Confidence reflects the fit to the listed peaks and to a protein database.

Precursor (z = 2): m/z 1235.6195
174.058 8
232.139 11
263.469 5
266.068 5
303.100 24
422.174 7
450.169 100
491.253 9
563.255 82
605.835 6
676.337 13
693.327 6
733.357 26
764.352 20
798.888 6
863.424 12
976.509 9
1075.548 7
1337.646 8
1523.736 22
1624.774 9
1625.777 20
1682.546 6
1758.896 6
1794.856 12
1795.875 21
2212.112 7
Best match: [+42.0106]-MEFLIGLTGEDFVLVASDSTAGR (confidence 0.90)
Mods: acetylation on the N-terminus
Chemical formula: C109H172N26O37S
Theoretical neutral mass: 2469.2097 Da
Precursor mass error: +6.0 ppm
Backbone bonds with an ion: 15 of 22
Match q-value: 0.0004
Annotated peaks: b1 (174.058); y2 (232.139); b2 (303.100); a3 (422.174); b3 (450.169); y5 (491.253); b4 (563.255); b5 (676.337); y7 (693.327); b6 (733.357); y8 (764.352); y9 (863.424); y10 (976.509); y21-H2O^2 (1075.548); y13 (1337.646); y15 (1523.736); y16 (1624.774); y18 (1794.856)

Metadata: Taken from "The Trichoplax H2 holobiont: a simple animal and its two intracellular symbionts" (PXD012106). Sample organism: Trichoplax sp. H2. For digestion, trypsin was used. Which instrument and fragmentation? Q Exactive and HCD.